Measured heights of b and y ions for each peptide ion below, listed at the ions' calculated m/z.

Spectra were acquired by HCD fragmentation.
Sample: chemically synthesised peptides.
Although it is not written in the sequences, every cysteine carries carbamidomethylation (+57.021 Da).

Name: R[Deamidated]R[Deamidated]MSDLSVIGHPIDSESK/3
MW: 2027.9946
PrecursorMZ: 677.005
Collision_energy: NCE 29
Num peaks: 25
147.11 5 y(1)
158.09 3 b(2)++
234.14 23 y(2)
315.18 5 b(2)
388.20 4 y(7)++
446.22 1 b(3)
450.22 12 y(4)
456.72 6 y(8)++
485.24 9 y(9)++
541.78 14 y(10)++
565.25 4 y(5)
591.31 11 y(11)++
627.82 1 b(11)++
634.83 33 y(12)++
691.37 28 y(13)++
748.88 33 y(14)++
775.38 54 y(7)
792.40 98 y(15)++
857.92 100 y(16)++
912.44 12 y(8)
936.46 10 y(17)++
969.46 29 y(9)
1082.55 20 y(10)
1181.62 4 y(11)
1268.65 5 y(12)

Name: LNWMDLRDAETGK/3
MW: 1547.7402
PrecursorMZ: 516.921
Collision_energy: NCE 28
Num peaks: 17
147.11 3 y(1)
204.13 5 y(2)
228.13 15 b(2)
305.18 8 y(3)
388.70 1 y(7)++
414.21 2 b(3)
434.22 1 y(4)
445.24 34 y(8)++
502.75 18 y(9)++
505.26 5 y(5)
568.27 27 y(10)++
620.29 1 y(6)
661.31 100 y(11)++
718.34 64 y(12)++
889.47 3 y(8)
1004.50 4 y(9)
1135.54 3 y(10)

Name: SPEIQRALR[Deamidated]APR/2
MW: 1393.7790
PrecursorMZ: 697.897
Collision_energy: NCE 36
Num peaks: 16
175.12 63 y(1)
185.09 37 b(2)
272.17 64 y(2)
314.13 100 b(3)
343.21 62 y(3)
427.22 23 b(4)
448.25 9 b(8)++
541.33 60 y(9)++
605.85 7 y(10)++
613.38 9 y(5)
654.38 7 y(11)++
684.42 38 y(6)
711.38 9 b(6)
895.50 9 b(8)
1052.58 21 b(9)
1123.62 20 b(10)

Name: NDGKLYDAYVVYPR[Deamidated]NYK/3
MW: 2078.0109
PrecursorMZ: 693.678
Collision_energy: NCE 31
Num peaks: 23
147.11 4 y(1)
230.08 6 b(2)
310.18 4 y(2)
339.68 20 y(5)++
403.69 1 b(7)++
415.19 3 b(4)
421.21 13 y(6)++
424.22 28 y(3)
439.21 6 b(8)++
520.74 14 b(9)++
528.28 7 b(5)
570.27 6 b(10)++
581.30 4 y(4)
678.36 100 y(5)
691.34 10 b(6)
806.37 10 b(7)
841.42 54 y(6)
877.41 56 b(8)
940.49 42 y(7)
1039.56 10 y(8)
1040.47 64 b(9)
1139.54 26 b(10)
1238.61 7 b(11)

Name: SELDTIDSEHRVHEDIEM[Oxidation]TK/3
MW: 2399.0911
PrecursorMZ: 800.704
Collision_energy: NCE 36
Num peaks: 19
147.11 9 y(1)
217.08 100 b(2)
248.16 14 y(2)
330.17 21 b(3)
395.20 12 y(3)
445.19 5 b(4)
546.24 4 b(5)
637.32 15 y(5)
705.84 9 y(11)++
752.35 4 y(6)
774.35 5 b(7)
813.88 17 y(13)++
871.39 21 y(14)++
881.39 3 y(7)
927.94 12 y(15)++
978.46 16 y(16)++
990.43 10 b(9)
1035.97 15 y(17)++
1092.52 4 y(18)++

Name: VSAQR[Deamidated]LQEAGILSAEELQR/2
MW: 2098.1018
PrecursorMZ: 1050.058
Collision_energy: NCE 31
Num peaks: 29
175.12 12 y(1)
187.11 8 b(2)
258.14 2 b(3)
303.18 13 y(2)
386.20 24 b(4)
416.26 15 y(3)
543.29 10 b(5)
545.30 19 y(4)
656.37 7 b(6)
674.35 18 y(5)
722.38 2 y(13)++
745.38 25 y(6)
784.43 4 b(7)
832.42 68 y(7)
842.43 2 b(16)++
913.47 5 b(8)
921.49 1 y(16)++
945.50 72 y(8)
984.51 4 b(9)
1041.53 7 b(10)
1058.58 18 y(9)
1115.61 100 y(10)
1154.62 3 b(11)
1186.64 75 y(11)
1267.70 1 b(12)
1315.69 59 y(12)
1443.74 58 y(13)
1556.83 43 y(14)
1713.91 3 y(15)

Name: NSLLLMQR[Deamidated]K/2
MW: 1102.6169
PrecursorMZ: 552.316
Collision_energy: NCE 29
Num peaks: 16
147.11 12 y(1)
202.08 50 b(2)
304.20 12 y(2)
315.17 100 b(3)
338.69 3 y(5)++
395.24 3 y(6)++
428.25 26 b(4)
432.26 16 y(3)
451.78 3 y(7)++
541.33 6 b(5)
563.30 57 y(4)
672.37 2 b(6)
676.38 88 y(5)
789.47 88 y(6)
902.55 32 y(7)
989.58 3 y(8)

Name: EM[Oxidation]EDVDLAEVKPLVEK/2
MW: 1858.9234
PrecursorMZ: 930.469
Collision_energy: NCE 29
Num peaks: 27
147.11 6 y(1)
276.16 20 y(2)
277.09 28 b(2)
375.22 6 y(3)
406.13 16 b(3)
521.15 100 b(4)
563.35 5 y(10)++
585.36 89 y(5)
620.22 47 b(5)
620.86 8 y(11)++
670.40 17 y(12)++
713.46 48 y(6)
727.91 5 y(13)++
735.25 27 b(6)
792.43 15 y(14)++
812.52 27 y(7)
848.33 27 b(7)
865.95 14 y(15)++
919.37 20 b(8)
941.57 48 y(8)
1012.60 90 y(9)
1048.41 5 b(9)
1125.69 44 y(10)
1240.71 83 y(11)
1339.78 16 y(12)
1454.81 22 y(13)
1583.85 9 y(14)

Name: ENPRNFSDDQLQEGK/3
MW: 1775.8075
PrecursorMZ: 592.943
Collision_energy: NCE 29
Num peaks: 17
147.11 3 y(1)
204.13 12 y(2)
244.09 13 b(2)
333.18 16 y(3)
461.24 16 y(4)
574.32 30 y(5)
702.38 10 y(6)
718.84 2 y(12)++
758.36 12 b(6)
767.37 100 y(13)++
817.41 18 y(7)
824.39 5 y(14)++
845.39 2 b(7)
932.43 18 y(8)
960.42 3 b(8)
1019.46 9 y(9)
1075.44 3 b(9)

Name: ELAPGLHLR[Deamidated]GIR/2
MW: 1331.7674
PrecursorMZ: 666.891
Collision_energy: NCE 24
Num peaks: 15
175.12 2 y(1)
243.13 10 b(2)
314.17 6 b(3)
345.22 4 y(3)
502.31 4 y(4)
510.31 100 y(9)++
545.83 34 y(10)++
581.33 3 b(6)
602.37 3 y(11)++
615.39 3 y(5)
718.39 1 b(7)
752.45 9 y(6)
922.56 3 y(8)
1019.61 20 y(9)
1090.65 1 y(10)

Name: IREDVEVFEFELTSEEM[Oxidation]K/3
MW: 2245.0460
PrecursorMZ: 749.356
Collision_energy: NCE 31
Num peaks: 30
147.11 9 y(1)
294.15 18 y(2)
370.66 2 y(6)++
371.69 4 b(6)++
421.22 10 b(7)++
423.19 12 y(3)
427.20 2 y(7)++
494.76 8 b(8)++
514.26 10 b(4)
552.23 18 y(4)
559.28 17 b(9)++
565.26 2 y(9)++
613.33 10 b(5)
632.81 5 b(10)++
639.27 44 y(5)
697.34 4 b(11)++
740.31 73 y(6)
742.37 66 b(6)
804.40 3 b(13)++
841.44 100 b(7)
853.40 44 y(7)
982.44 24 y(8)
988.51 41 b(8)
1117.55 83 b(9)
1129.51 23 y(9)
1258.55 7 y(10)
1264.62 13 b(10)
1393.66 21 b(11)
1405.62 3 y(11)
1506.75 2 b(12)